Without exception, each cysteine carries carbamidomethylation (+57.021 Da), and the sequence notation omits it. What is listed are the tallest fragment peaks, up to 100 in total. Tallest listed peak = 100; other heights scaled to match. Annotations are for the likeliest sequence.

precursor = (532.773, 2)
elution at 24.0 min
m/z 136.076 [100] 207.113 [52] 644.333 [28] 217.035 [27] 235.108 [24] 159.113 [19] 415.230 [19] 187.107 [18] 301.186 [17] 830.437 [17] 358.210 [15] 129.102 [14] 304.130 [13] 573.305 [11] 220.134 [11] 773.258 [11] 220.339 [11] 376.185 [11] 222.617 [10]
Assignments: 129.102: y1-H2O, 136.076: imm Y, 187.107: y2-NH3, 207.113: a2, 235.108: b2, 301.186: y3, 304.130: b3-H2O, 358.210: y4, 415.230: y5, 573.305: y7, 644.333: y8, 830.437: y10
Proposed peptide: YASVASAGGPGK (prob. 99%)
PTMs: none; Chemical formula: C46H73N13O16; Bond coverage: 6 of 11; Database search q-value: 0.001; Precursor neutral mass: 1063.531 Da; Order not fixed by the main ion series: Y1-A2, S3-V4, S6-A7, P10-K12

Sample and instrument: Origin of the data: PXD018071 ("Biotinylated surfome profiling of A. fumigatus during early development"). The sample derives from Aspergillus fumigatus CEA10. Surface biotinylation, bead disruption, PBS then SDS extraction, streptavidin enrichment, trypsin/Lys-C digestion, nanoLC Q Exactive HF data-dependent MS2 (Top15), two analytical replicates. Conditions of this sample: strain: CEA10; extract: SDS buffer extract. Proteins were proteolysed with trypsin. These spectra were measured on Q Exactive HF.